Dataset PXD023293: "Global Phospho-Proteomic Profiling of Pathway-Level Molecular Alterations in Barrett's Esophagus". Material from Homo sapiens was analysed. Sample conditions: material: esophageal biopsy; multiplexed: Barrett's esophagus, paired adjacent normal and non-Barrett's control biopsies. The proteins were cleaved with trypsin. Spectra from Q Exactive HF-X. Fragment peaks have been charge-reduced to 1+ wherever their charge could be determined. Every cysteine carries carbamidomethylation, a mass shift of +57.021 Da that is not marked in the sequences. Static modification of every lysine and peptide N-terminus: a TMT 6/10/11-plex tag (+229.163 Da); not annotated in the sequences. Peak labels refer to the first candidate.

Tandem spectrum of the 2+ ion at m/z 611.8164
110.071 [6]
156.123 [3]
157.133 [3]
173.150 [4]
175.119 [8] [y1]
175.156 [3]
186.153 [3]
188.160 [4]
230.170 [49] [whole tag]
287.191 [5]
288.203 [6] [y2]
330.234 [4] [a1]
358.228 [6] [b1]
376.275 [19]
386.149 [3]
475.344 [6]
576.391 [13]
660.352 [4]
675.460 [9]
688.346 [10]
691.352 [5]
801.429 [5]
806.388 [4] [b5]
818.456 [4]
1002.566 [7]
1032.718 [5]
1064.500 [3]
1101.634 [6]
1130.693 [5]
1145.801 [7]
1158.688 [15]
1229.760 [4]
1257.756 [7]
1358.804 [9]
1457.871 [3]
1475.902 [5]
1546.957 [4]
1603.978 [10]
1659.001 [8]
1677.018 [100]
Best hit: QFDADELR
How sure: 85%
Elemental formula: C50[13C]4H84N13[15N]O18
Organism: Homo sapiens
Order not fixed by the main ion series: F2-D5